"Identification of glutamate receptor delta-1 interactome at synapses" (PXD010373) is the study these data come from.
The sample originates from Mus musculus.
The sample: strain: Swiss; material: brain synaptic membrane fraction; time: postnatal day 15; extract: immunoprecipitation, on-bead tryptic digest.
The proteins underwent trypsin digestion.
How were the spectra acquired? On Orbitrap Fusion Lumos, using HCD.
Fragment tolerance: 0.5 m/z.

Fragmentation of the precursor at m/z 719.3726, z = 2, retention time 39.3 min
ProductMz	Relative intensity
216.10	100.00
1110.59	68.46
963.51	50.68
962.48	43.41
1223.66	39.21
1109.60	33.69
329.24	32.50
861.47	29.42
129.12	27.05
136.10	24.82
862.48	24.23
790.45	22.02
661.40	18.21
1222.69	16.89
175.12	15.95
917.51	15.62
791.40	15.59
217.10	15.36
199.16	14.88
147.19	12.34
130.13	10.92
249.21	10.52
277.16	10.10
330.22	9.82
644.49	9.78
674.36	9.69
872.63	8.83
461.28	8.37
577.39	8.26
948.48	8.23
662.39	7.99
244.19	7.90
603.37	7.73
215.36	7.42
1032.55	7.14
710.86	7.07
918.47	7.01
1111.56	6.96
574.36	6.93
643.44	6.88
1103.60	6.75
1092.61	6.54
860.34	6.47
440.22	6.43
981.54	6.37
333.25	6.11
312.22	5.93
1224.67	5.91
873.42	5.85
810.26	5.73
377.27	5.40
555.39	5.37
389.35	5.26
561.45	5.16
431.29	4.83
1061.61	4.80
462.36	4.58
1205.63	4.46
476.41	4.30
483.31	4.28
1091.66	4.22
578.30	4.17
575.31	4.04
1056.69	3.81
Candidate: SQLFTAESLQASR
Match probability: 99%
Modifications: none
Molecular formula: C61H100N18O22
Theoretical neutral mass: 1436.7260 Da
Intensity explained: 46%
Cleavages seen: 10 of 12
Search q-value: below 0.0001
Taxon: Mus musculus
Precursor neutral mass: 1436.731 Da
Order taken from the database: S1-Q2, A11-S12
Ions assigned: 175.12 [y1], 199.16 [b2-NH3], 216.10 [b2], 244.19 [y2-H2O], 312.22 [b3-NH3], 329.24 [b3], 333.25 [y3], 431.29 [y8^2], 461.28 [y4], 476.41 [b4], 555.39 [y10^2], 574.36 [y5], 577.39 [b5], 578.30 [b5 isotope], 643.44 [y6-H2O], 661.40 [y6], 662.39 [y6 isotope], 790.45 [y7], 861.47 [y8], 962.48 [y9], 1091.66 [y10-H2O], 1092.61 [y10-NH3], 1109.60 [y10], 1205.63 [y11-NH3], 1222.69 [y11]